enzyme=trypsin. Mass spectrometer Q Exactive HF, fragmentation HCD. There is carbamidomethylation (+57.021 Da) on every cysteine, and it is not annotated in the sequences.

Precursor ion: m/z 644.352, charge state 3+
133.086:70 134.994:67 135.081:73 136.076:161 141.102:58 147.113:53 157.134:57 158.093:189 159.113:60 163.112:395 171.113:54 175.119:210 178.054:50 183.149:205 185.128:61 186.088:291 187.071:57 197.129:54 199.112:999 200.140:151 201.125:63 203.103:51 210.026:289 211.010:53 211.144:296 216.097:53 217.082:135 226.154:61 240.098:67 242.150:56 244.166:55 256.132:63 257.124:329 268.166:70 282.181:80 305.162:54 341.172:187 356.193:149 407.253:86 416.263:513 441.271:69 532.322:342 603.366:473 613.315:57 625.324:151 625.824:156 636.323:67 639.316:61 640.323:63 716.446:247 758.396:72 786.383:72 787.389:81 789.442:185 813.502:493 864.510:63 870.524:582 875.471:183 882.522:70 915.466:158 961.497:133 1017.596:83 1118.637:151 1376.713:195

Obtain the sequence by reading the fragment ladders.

The neutral mass calculated from the precursor m/z 644.352 and charge 3+ is 1930.034 Da.

Take water plus a proton (19.018) as the start and read the y series from the C-terminus:
y1 175.119: +156.101 = R
y 532.322: +357.203 = a gap of unknown composition
y 603.366: +71.044 = A
y 716.446: +113.080 = L/I
y 813.502: +97.056 = P
y 870.524: +57.022 = G
y 1017.596: +147.072 = F
y 1118.637: +101.041 = T
y 1376.713: +258.076 = tentatively E + E
What is left from the last y ion to MH+: 554.33 = a gap of unknown composition

b ladder as read from the N-terminus, with a proton (1.007) as the base:
b2 186.088: +185.081 = maybe A + N, or G + Q; order not shown
b3 257.124: +71.036 = A
b4 356.193: +99.069 = V

Given the precursor mass, the b ion at 356.193 and the y ion at 1376.713 break bonds that are 199.14 apart: maybe A + K; order not shown

Reading, N- to C-terminus: (185.081 Da)AV(199.14 Da)(258.076 Da)TFGPLA(357.203 Da)R (unresolved stretches are given as masses). L is written for L/I.

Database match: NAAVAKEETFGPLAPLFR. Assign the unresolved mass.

NA accounts for the 185.081 gap (calc. 185.080).
AK accounts for the 199.14 gap (calc. 199.132).
EE accounts for the 258.076 gap (calc. 258.085).
PLF accounts for the 357.203 gap (calc. 357.205).
Whole peptide: calculated 1930.031 Da, measured 1930.034.

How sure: almost certain, 99%
Ions assigned: y(1) +R at 175.119 | y(4) +PLF at 532.322 | y(5) +A at 603.366 | y(6) +L at 716.446 | y(7) +P at 813.502 | y(7)++ at 407.253 | y(8) +G at 870.524 | y(9) +F at 1017.596 | y(10) +T at 1118.637 | y(12) +EE at 1376.713 | b(2) +NA at 186.088 | b(3) +A at 257.124 | b(4) +V at 356.193 | y(2)-NH3 at 305.162 | b(3)-NH3 at 240.098 | a(2) at 158.093 | int AAV at 242.150 | int GPL at 268.166 | int PLA at 282.181